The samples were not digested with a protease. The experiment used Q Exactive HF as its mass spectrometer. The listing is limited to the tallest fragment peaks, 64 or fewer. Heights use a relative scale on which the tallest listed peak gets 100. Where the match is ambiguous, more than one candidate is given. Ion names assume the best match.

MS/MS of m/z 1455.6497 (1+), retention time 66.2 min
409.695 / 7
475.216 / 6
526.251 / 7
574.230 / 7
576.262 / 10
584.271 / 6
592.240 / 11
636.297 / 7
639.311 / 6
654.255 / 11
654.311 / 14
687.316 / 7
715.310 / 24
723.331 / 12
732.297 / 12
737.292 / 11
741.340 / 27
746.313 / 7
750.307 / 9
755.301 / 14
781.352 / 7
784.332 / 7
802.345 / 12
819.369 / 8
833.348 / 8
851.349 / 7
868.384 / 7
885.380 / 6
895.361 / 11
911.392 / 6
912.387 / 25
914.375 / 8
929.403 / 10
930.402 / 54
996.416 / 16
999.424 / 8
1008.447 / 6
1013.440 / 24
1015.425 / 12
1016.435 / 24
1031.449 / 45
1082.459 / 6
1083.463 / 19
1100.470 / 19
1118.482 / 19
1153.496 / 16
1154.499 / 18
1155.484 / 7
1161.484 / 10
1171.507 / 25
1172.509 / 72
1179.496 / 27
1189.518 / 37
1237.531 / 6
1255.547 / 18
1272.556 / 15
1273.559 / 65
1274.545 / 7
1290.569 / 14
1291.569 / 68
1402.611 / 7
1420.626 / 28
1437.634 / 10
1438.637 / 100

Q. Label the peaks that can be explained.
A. b_8 at 930.402; b_9 at 1031.449; b_11 at 1189.518; y_11 at 1179.496; y_7 at 741.340; b_8-H2O at 912.387; b_11-H2O at 1171.507; y_10 at 1016.435; b_9-H2O at 1013.440; b_6 at 715.310; b_10-H2O at 1100.470; b_10 at 1118.482; b_12-H2O at 1272.556; b_12 at 1290.569; y_6 at 654.311; b_7 at 802.345; y_7-H2O at 723.331; y_11-H2O at 1161.484; y_9 at 929.403; precursor-H2O at 1437.634; b_7-H2O at 784.332; a_6 at 687.316; y_5 at 526.251; y_6-H2O at 636.297; y_9-H2O at 911.392; b_5 at 584.271

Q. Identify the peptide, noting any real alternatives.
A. YIYSGMSQTSATF
Chance of being right: 99%

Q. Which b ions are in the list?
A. b5, b6, b7, b8, b9, b10, b11 and b12.